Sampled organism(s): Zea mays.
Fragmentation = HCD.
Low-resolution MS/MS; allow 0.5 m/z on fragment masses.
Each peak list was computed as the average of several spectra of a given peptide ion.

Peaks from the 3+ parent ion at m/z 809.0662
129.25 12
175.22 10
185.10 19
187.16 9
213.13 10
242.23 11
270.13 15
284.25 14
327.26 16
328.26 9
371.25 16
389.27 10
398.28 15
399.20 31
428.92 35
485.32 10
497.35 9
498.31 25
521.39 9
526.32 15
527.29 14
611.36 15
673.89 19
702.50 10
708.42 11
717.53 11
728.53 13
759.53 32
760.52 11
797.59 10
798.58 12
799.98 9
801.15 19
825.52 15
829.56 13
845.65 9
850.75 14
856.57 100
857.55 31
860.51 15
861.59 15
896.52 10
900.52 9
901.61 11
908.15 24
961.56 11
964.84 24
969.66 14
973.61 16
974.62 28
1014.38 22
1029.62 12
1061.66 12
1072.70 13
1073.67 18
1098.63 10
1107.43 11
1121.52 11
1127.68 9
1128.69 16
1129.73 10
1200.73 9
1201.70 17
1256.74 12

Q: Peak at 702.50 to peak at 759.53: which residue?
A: The difference is 57.03, which corresponds to glycine (G), residue mass 57.02.

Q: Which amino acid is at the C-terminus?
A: Lysine (K).

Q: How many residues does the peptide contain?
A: Its length is 25 residues.

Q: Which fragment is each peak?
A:
702.50  y7
759.53  y8
856.57  y9
428.92  y9^2
969.66  y10
485.32  y10^2
1098.63  y11
1256.74  y13
801.15  y17^2
850.75  y18^2
908.15  y19^2
964.84  y20^2
1014.38  y21^2
1107.43  y23^2
213.13  b2
270.13  b3
399.20  b4
498.31  b5
611.36  b6
825.52  b8
896.52  b9
708.42  b7-H2O
185.10  a2
242.23  a3
760.52  y8+i
857.55  y9+i

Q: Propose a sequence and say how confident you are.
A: DPGEVIDVASGEGTELPGGSTGPRK, probability 99%

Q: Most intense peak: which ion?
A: At m/z 856.57: y9, corresponding to the last 9 residues (PGGSTGPRK), charge 1+.

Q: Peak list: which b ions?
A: b2, b3, b4, b5, b6, b8 and b9.

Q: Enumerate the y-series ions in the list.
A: y7, y8, y9, y10, y11, y13, y17, y18, y19, y20, y21 and y23.

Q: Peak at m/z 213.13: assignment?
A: The peak at m/z 213.13 is b2: the first 2 residues (DP), charge 1+.